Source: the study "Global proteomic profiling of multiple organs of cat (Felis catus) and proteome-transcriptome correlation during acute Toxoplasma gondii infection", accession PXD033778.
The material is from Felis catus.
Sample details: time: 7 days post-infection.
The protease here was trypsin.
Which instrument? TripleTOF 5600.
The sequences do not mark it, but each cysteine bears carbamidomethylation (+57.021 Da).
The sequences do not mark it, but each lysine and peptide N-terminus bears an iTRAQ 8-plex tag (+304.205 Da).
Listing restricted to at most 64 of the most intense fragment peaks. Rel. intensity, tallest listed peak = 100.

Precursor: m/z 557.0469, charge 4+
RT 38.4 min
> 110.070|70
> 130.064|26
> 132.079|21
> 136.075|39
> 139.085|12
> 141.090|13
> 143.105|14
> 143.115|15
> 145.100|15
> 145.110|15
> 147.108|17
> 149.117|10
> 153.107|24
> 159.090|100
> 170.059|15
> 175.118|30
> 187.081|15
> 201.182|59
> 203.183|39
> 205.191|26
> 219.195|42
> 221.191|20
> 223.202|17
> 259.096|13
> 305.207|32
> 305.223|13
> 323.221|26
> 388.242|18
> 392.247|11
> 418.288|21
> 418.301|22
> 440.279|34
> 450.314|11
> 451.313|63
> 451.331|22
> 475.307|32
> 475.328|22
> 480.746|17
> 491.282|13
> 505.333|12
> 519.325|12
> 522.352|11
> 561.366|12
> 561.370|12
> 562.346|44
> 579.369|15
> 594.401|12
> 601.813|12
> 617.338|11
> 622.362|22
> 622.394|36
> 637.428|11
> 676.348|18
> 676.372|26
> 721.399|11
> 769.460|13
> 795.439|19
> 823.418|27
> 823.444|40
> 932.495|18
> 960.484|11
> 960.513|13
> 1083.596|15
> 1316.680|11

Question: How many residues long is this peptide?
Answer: The peptide is 13 residues long.

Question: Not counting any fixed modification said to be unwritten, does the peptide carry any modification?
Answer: No.

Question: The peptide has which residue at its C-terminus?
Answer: Lysine, symbol K.

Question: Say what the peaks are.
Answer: 451.313 is y1 +K, 579.369 is y2 +Q, 491.282 is b1 +W, 676.372 is b3 +AN, 823.444 is b4 +F, 960.513 is b5 +H, 480.746 is b5++, 601.813 is b7++ +LE, 1316.680 is b8 +N, 561.366 is y2-H2O, 562.346 is y2-NH3, 823.418 is y11-H2O++, 795.439 is a4, 932.495 is a5, 110.070 is imm. H, 159.090 is imm. W

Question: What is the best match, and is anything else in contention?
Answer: WANFHLENSGWQK 99%

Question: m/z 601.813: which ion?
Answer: The peak at m/z 601.813 belongs to b7++, i.e. the first 7 residues (WANFHLE), charge 2+.

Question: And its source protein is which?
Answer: Plastin-3 (PLS3, A0ABI7VY50), residues 276 to 288.